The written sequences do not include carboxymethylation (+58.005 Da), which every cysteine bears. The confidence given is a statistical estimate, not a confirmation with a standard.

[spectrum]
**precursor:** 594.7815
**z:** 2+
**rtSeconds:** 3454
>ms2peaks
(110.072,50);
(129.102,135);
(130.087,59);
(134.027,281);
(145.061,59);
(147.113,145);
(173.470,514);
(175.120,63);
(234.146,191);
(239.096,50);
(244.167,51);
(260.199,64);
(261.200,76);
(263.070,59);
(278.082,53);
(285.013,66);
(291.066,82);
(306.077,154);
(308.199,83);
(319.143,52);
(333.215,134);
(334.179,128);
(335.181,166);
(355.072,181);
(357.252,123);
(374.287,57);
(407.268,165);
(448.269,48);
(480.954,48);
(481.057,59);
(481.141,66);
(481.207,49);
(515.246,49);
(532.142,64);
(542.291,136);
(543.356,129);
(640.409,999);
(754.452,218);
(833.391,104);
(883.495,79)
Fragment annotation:
y1-H2O 129.102
y1-NH3 130.087
b2 145.061
y1 147.113
y2 234.146
internal-CE-CO 263.070
a3 278.082
internal-CE 291.066
b3 306.077
internal-PPI 308.199
y3 333.215
internal-PPIV 407.268
b5-NH3 532.142
y5 543.356
y6 640.409
y7 754.452
y8 883.495
Peptide: SGCENPPIVSK
Assignment confidence: 0.99
Calculated mass: 1187.5492 Da | Error: -0.7 ppm | Observed mass: 1187.548 Da

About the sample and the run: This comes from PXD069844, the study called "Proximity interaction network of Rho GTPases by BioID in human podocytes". Organism of origin: Homo sapiens. Peptides were produced with trypsin as the protease. These spectra were measured on Orbitrap Fusion.